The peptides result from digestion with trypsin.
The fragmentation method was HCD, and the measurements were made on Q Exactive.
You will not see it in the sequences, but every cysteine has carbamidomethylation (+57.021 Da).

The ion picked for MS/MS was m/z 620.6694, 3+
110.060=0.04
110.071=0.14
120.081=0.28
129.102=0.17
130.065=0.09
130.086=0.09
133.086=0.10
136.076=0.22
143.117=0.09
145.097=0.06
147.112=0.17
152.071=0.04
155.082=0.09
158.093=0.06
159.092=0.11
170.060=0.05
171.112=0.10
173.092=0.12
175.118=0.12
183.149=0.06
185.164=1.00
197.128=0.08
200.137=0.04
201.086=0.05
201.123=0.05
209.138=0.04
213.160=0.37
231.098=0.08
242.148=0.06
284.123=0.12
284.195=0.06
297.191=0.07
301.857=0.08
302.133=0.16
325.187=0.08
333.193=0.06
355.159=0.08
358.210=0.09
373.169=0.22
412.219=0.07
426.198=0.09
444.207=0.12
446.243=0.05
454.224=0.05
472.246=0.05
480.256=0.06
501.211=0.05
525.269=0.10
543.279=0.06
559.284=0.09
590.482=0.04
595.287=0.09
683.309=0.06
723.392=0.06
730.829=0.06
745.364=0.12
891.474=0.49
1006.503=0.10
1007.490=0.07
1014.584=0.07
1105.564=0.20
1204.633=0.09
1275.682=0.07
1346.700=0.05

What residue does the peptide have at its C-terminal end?
K, lysine.

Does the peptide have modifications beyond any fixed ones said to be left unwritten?
No.

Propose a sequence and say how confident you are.
1. IVATEAAVVDPAKDFWK (0.99)

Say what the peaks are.
mz,ion
120.081,imm. F
129.102,y1-H2O
130.086,y1-NH3
143.117,internal-VA-CO
145.097,internal-AT-CO
147.112,y1
155.082,internal-AT-H2O
159.092,imm. W
171.112,internal-VA
173.092,internal-AT
185.164,a2
201.086,internal-EA
213.160,b2
231.098,internal-TE
242.148,internal-AAV
284.123,internal-DPA
284.195,b3
297.191,internal-PAK
302.133,internal-ATE
333.193,y2
373.169,internal-ATEA
412.219,internal-DPAK
446.243,y7²⁺
480.256,y3
559.284,internal-PAKDF
595.287,y4
723.392,y5
745.364,internal-PAKDFW
891.474,y7
1006.503,y8
1105.564,y9
1204.633,y10
1275.682,y11
1346.700,y12

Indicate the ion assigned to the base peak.
For m/z 185.164, the assignment is a2: the first 2 residues (IV), charge 1+, minus CO.

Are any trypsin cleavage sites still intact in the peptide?
The enzyme failed to cut after K13, giving a count of 1.

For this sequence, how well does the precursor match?
The theoretical m/z is 620.6682, which gives an error of +1.9 ppm.

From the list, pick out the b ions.
b2 and b3.